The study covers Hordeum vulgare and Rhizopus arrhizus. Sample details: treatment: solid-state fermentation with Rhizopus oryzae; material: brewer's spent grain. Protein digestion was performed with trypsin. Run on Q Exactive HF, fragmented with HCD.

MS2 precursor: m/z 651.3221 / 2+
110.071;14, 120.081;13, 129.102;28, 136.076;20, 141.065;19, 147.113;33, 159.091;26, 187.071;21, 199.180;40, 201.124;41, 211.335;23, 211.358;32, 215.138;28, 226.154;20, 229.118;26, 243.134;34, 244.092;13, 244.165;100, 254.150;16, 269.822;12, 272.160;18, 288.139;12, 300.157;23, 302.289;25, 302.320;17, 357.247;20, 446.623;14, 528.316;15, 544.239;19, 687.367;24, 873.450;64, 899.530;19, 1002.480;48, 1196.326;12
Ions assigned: y1 +K at 147.11; y2 +P at 244.17; y3 +L at 357.25; y6 +DQS at 687.37; y7 +W at 873.45; y8 +E at 1002.48; b2 +AD at 187.07; b3 +I at 300.16; y1-18 at 129.10; y2-18 at 226.15; a3 at 272.16; int. SL at 201.12; int. IE-28 at 215.14; int. DI at 229.12; int. IE at 243.13; int. DQ at 244.09; int. DIEW at 544.24; Imm-W at 159.09
Possible identities:
  ADIEWDQSLPK: very strong
Modified residues: none | Calculated monoisotopic mass: 1300.6299 Da | Precursor error: -0.2 ppm | Explained intensity: 66% | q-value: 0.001 | Neutral mass: 1300.630 Da